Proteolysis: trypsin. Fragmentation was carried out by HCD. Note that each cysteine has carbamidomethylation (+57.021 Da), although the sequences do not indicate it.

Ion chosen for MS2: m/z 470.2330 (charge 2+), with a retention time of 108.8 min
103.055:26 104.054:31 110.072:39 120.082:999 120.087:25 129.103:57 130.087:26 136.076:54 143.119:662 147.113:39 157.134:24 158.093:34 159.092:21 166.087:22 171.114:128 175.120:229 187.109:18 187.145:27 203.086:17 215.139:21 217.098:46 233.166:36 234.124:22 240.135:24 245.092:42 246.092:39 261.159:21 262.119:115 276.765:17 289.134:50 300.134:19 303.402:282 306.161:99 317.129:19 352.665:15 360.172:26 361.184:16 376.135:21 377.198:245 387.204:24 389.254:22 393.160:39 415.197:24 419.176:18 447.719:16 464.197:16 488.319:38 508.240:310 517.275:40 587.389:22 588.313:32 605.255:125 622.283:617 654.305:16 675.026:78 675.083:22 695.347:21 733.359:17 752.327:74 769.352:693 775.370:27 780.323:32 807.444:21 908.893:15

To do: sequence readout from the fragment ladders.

The precursor ion (m/z 470.2330, charge 2+) has a neutral mass of 938.451 Da.

y ions, from the C-terminus, starting at water plus a proton (19.018):
y1 175.120: +156.102 = R
y2 306.161: +131.041 = M
y3 377.198: +71.037 = A
y4 508.240: +131.042 = M
y5 622.283: +114.043 = N
y6 769.352: +147.069 = F
Final y -> MH+: 170.11 = tentatively A + V, or G + L/I, order unknown

Combined: [170.11 Da]FNMAMR. These steps give only the mass of each gap.

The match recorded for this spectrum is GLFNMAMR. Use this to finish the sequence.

170.11 = GL (calculated 170.106)
The whole peptide comes to 938.447 Da, against 938.451 measured.

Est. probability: 99%
Annotated peaks:
ion	m/z
imm F	120.08
y6	769.35
a2	143.12
y5	622.28
y4	508.24
y3	377.20
y1	175.12
b2	171.11
y5-NH3	605.26
internal-FN	262.12
y2	306.16
y6-NH3	752.33
y2-NH3	289.13
internal-NM	246.09
internal-FNM	393.16
internal-LF-CO	233.17
y1-NH3	158.09
imm M	104.05
y3-NH3	360.17
b4-NH3	415.20
internal-FN-CO	234.12
internal-LF	261.16
internal-NMA	317.13
internal-MA	203.09
internal-FNMA	464.20